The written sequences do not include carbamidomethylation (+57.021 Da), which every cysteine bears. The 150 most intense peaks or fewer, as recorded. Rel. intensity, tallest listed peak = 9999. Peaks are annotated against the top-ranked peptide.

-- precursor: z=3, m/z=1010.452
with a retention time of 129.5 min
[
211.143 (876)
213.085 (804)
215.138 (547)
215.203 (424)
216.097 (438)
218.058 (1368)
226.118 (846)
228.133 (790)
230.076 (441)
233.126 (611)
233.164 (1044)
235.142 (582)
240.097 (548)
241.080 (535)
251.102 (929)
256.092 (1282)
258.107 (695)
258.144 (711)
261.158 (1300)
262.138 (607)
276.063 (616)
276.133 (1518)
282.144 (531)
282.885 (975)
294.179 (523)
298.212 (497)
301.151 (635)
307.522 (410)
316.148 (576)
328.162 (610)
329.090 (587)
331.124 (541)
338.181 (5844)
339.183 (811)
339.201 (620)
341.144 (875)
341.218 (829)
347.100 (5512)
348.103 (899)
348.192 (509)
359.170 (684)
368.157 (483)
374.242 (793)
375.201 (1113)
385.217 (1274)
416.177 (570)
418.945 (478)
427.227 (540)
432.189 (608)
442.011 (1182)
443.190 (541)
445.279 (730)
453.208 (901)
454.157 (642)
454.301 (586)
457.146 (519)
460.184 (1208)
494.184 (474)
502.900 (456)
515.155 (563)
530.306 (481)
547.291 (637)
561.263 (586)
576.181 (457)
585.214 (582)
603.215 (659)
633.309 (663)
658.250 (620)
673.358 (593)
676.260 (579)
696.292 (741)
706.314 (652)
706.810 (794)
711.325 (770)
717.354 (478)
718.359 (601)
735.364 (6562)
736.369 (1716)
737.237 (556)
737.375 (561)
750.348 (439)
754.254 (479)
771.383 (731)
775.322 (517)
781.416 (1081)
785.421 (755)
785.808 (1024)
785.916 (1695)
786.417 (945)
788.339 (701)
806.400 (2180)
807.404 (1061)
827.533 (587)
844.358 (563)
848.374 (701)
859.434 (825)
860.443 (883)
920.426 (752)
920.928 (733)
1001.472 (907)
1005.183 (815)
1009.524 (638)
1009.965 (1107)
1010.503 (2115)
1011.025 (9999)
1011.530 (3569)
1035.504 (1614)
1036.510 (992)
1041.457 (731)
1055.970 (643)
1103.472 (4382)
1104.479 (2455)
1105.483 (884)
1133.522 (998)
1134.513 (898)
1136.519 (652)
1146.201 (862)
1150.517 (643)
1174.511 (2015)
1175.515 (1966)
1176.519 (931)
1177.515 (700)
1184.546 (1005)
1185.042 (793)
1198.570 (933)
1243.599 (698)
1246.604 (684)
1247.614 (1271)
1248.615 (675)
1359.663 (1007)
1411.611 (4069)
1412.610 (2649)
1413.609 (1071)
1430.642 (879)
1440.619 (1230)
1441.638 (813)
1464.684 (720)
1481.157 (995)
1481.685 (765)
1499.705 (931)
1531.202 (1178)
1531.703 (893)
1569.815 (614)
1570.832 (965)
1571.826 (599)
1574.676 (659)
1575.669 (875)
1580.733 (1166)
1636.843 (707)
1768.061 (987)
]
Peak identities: y7 (735.364), b3 (347.100), y8 (806.400), y7 13C (736.369), y10 (1035.504), b4 (460.184), y8 13C (807.404), y10 13C (1036.510), y11 (1198.570), y14 (1499.705), b3 13C (348.103), internal DPQ (341.144), internal APG (226.118), y17(2+) (920.426), y17(2+) 13C (920.928), internal SVN (301.151), b6-18 (658.250), b2 (276.063), a4 (432.189), b3-18 (329.090), b6 (676.260), internal SEV (316.148), internal SVND (416.177), y7 13C2 (737.375), y5-18(2+) (282.144), y2 (294.179), b7 (775.322), y3-17 (348.192), y7-18 (717.354)
Top hit: DCALSEVSVNDPQDGPFYTQAPGSEAFK (good)
Formula: C131H193N33O48S; Share of listed intensity explained: 22%; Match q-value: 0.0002; Protein's organism: Sparus aurata

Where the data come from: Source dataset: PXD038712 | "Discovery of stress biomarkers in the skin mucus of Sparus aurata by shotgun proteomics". Sample from Sparus aurata. Conditions of this sample: material: skin mucus; treatment: hypoxia. Digestion enzyme: trypsin. Note that the instrument was Q Exactive.